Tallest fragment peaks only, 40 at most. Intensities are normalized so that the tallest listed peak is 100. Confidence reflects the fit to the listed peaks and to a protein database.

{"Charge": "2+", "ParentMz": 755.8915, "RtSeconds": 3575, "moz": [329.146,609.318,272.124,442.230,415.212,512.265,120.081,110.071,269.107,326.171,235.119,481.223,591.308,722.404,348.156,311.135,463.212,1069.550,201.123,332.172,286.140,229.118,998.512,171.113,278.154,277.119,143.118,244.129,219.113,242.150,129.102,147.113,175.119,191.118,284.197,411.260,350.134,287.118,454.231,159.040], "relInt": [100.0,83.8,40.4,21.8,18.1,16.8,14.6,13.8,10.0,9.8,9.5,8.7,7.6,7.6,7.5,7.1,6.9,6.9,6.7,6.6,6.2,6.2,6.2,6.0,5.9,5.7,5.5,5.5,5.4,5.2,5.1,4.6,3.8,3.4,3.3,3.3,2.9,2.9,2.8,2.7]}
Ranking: {"[Carbamyl]-DLGLAFEIPPHMK": "near certain, 99%"}
Error: +2.3 ppm
Bond coverage: 11 of 12
Taxon: Homo sapiens
Ion assignments: b3 = 329.146; y5 = 609.318; b2 = 272.124; b4 = 442.230; y3 = 415.212; y4 = 512.265; immonium F = 120.081; immonium H = 110.071; internal HM = 269.107; internal PH = 235.119; y6 = 722.404; internal AFE = 348.156; b3-H2O = 311.135; internal PPHM = 463.212; y9 = 1069.550; internal PPH = 332.172; y8 = 998.512; internal LG = 171.113; y2 = 278.154; internal FE = 277.119; internal LG-CO = 143.118; a2 = 244.129; internal AF = 219.113; internal GLA = 242.150; y1-H2O = 129.102; y1 = 147.113; internal AF-CO = 191.118; internal LGL = 284.197; b1 = 159.040

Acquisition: Species of origin: Homo sapiens. Recorded for this sample: clinical group: histologically normal; time: adult; material: CD4+ T cells; extract: basic reversed-phase peptide fractionation; method: basic reversed-phase fractionation, LTQ Orbitrap Velos; fraction: 18. The digestion used trypsin. Peptides were fragmented with HCD.